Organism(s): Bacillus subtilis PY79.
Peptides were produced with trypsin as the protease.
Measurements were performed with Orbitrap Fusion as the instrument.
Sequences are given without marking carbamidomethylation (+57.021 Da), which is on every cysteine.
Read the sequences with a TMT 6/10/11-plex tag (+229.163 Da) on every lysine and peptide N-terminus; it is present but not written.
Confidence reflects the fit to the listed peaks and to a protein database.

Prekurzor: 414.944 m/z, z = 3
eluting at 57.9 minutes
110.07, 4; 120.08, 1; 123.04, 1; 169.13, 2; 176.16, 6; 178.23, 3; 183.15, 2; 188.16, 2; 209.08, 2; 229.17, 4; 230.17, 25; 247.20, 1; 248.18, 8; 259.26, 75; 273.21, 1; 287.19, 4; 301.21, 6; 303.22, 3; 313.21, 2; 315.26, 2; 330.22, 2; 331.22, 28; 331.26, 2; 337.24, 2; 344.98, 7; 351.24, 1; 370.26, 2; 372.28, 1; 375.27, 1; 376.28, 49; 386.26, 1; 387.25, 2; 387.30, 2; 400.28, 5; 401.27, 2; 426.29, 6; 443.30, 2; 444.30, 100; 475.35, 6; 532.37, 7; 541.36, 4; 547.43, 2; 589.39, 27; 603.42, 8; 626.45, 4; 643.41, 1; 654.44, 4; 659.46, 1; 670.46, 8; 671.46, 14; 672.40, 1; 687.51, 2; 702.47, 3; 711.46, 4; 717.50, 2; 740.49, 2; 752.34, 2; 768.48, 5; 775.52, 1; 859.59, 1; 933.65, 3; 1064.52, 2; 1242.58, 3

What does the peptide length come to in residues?
The peptide has 8 residues.

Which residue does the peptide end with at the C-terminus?
K, that is, lysine.

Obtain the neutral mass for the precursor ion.
Mass (neutral) 1241.810 Da, computed as (m/z − 1.00728) × 3.

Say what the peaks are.
b2 444.30; y1 376.28; b1 331.22; y4 589.39; cleaved tag 230.17; y3 532.37; b2-H2O 426.29; y2 475.35; b6 768.48; b5 711.46; b3 541.36; b4 654.44; a4 626.45; y5 702.47; a1 303.22; a6 740.49

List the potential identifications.
TLPLGGVK (99%)

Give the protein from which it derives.
Spore germination protein KA (gerKA, P49939), residues 113 to 120.

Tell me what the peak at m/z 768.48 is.
m/z 768.48 is b6: the first 6 residues (TLPLGG), charge 1+.

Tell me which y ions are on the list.
y1, y2, y3, y4 and y5.

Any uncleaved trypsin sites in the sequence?
None were missed.